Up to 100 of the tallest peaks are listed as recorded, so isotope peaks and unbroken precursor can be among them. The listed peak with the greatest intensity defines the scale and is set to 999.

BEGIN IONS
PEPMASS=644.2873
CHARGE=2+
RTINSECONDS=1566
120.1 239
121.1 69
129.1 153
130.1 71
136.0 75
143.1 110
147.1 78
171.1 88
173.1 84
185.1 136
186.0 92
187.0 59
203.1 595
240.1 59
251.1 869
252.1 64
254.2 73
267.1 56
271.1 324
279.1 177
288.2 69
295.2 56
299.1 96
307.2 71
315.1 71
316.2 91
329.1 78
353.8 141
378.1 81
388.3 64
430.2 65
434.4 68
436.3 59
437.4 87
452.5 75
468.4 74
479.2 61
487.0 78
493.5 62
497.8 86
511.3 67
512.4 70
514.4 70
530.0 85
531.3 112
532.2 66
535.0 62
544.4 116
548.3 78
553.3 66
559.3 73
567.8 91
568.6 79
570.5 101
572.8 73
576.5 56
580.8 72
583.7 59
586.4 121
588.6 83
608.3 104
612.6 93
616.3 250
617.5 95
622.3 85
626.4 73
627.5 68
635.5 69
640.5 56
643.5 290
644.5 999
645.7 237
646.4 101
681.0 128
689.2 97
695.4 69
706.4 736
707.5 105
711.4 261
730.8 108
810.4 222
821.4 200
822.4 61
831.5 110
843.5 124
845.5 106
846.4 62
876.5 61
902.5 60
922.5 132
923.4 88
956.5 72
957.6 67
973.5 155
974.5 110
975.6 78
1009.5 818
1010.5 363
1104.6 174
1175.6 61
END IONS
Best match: FMSTDGTNWTK
Probability: 0.98
Molecular formula: C56H82N14O19S
Theoretical neutral mass: 1286.5601 Da
Mass error: -0.1 ppm
Explained intensity: 31%
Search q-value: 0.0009
Protein match: cellulase (Ccel_2442, B8I606)
Species: Ruminiclostridium cellulolyticum
Measured neutral mass: 1286.560 Da
Peptide ends: one end was not made by the enzyme
Annotation: 147.1 = y1, 434.4 = y3, 548.3 = y4, 706.4 = y6, 353.8 = y6(2+), 821.4 = y7, 922.5 = y8, 1009.5 = y9, 279.1 = b2, 129.1 = y1-18, 531.3 = y4-17, 251.1 = a2, 635.5 = parent-18(2+), 707.5 = y6 M+1, 822.4 = y7 M+1, 923.4 = y8 M+1, 1010.5 = y9 M+1

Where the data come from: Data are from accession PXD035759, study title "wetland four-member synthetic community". Conditions of this sample: organism: Ruminiclostridium cellulolyticum + Desulfovibrio vulgaris + Methanospirillum hungatei + Methanosaeta concilii; strain: H10 + Hildenborough + JF-1 + GP6; material: cells (quad-culture cell pellet); medium: modified VM medium with 10 g/L cellulose. The digestion used trypsin. Acquired on LTQ Orbitrap Elite with HCD. The fragment scans are low resolution (about ±0.5 m/z).